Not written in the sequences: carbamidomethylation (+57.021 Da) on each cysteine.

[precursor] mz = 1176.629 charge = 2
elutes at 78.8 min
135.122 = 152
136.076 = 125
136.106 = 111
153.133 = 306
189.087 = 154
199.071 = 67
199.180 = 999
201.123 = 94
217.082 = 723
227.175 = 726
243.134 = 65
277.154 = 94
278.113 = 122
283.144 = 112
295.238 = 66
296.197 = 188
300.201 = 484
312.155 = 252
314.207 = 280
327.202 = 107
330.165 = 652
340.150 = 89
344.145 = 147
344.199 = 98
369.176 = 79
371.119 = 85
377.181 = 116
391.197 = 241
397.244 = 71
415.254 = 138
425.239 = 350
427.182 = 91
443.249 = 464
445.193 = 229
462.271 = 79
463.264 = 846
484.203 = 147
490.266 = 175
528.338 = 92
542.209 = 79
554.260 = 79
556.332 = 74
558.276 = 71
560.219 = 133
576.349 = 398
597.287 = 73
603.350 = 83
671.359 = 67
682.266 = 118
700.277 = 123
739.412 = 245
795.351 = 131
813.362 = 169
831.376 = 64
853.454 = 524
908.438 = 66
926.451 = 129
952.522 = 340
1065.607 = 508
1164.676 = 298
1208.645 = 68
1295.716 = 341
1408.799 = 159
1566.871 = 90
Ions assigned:
y1: 153.133
y2: 300.201
y3: 463.264
y4: 576.349
y5: 739.412
y6: 853.454
y7: 952.522
y8: 1065.607
y9: 1164.676
y10: 1295.716
y11: 1408.799
y13: 1566.871
b2: 227.175
b3: 314.207
b4: 443.249
b5: 556.332
b6: 671.359
y1-H2O: 135.122
y1-NH3: 136.106
b3-H2O: 296.197
b4-H2O: 425.239
b9-H2O: 926.451
a2: 199.180
a4: 415.254
a5: 528.338
int. SE-CO: 189.087
int. SE-H2O: 199.071
int. IS: 201.123
int. SE: 217.082
int. EL: 243.134
int. YI: 277.154
int. NY: 278.113
int. ISE-H2O: 312.155
int. LVN: 327.202
int. ISE: 330.165
int. LDD: 344.145
int. LMV: 344.199
int. VNY: 377.181
int. NYI: 391.197
int. SELD: 445.193
int. LVNY: 490.266
int. NYIY: 554.260
imm Y: 136.076
Suggested sequence: LISELDDGTLMVLVNYIYFK[+6.0201], probability 0.99
Molecular formula: C104[13C]6H172N22O32S
Matched intensity: 86%
Protein: Serine (or cysteine) peptidase inhibitor, clade A, member 3K (Serpina3k, A0A0R4J0I1)
Residues: 194-213
Protein's organism: Mus musculus
Order not shown by the fragments: G8-T9

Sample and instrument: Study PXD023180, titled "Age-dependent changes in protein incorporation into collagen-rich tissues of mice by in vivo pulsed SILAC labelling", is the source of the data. Sample origin: Mus musculus. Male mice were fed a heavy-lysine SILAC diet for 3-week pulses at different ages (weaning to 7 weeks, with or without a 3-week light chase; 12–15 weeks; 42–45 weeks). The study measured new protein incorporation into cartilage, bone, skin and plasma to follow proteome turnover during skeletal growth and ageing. The sample: treatment: pulsed SILAC heavy lysine diet. Digest: trypsin. The peptide ions were fragmented by HCD.